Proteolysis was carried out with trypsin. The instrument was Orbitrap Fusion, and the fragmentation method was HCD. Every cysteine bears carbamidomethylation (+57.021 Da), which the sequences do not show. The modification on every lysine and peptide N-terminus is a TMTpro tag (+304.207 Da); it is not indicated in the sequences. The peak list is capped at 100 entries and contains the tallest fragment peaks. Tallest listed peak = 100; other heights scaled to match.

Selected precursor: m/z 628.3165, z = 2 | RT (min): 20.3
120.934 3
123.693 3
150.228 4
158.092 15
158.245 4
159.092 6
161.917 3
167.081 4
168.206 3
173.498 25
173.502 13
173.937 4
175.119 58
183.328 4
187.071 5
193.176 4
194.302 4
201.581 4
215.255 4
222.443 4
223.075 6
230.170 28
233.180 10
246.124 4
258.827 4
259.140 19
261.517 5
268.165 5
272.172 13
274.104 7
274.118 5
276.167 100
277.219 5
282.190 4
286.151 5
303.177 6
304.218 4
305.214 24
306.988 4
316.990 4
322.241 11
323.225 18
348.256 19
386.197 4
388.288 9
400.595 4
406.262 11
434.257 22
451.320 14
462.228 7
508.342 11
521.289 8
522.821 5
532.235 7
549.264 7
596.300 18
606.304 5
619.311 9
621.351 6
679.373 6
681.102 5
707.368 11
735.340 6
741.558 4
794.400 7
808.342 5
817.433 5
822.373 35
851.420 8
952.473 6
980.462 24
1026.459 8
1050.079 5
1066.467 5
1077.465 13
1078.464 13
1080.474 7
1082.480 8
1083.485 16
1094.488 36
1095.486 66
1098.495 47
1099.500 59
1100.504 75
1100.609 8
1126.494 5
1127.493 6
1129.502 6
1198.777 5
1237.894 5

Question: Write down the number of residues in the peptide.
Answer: 8 residues.

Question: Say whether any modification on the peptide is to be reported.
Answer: No, none to report.

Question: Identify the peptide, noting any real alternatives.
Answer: ESWSGETR, probability 99%

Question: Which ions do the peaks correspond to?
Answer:
158.092,y1-NH3
159.092,imm W
175.119,y1
259.140,y2-NH3
274.104,SGE internal
276.167,y2
305.214,whole tag
406.262,a1
434.257,b1
462.228,y4
521.289,b2
532.235,y5-NH3
549.264,y5
619.311,prec-H2O^2
679.373,a3
707.368,b3
735.340,y6
794.400,b4
822.373,y7
851.420,b5
952.473,a6
980.462,b6

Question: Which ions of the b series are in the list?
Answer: b1, b2, b3, b4, b5 and b6.

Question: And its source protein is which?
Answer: RNA binding motif protein 6 (Rbm6, A0A8I6A326), residues 641 to 648.

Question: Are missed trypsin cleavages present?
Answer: None present.

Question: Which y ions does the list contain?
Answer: y1, y2, y4, y5, y6 and y7.